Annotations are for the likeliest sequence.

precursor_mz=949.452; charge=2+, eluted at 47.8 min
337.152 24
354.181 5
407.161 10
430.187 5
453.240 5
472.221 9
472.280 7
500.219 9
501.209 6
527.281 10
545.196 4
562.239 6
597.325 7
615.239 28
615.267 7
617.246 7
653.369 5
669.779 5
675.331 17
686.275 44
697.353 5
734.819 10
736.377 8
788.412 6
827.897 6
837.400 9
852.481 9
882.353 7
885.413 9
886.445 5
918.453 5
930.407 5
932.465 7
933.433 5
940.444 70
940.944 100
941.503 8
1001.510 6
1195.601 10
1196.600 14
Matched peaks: {"562.239": "y5", "675.331": "y6", "788.412": "y7", "1195.601": "y10", "885.413": "y15^2+", "354.181": "b3", "430.187": "y4-NH3", "918.453": "y8-NH3", "827.897": "y14-H2O^2+", "337.152": "b3-NH3", "500.219": "b4-NH3", "615.239": "b5-NH3", "686.275": "b6-NH3", "940.444": "parent-H2O^2+", "940.944": "parent-NH3^2+", "1196.600": "y10 M+1"}
Call: QPQYDAPYFILDNGEK, 0.90
Mods: none | Formula: C87H124N20O28 | Monoisotopic mass: 1896.8894 Da | Cleavages seen: 6 of 15 | Observed mass: 1896.889 Da

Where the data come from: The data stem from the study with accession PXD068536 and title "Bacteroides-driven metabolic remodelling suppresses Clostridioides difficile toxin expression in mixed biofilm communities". The sample analysed here came from Phocaeicola dorei CL02T00C15. Recorded for this sample: strain: CL02T00C15; medium: SAB+ broth. The digestion used trypsin. For these measurements the instrument was timsTOF Pro.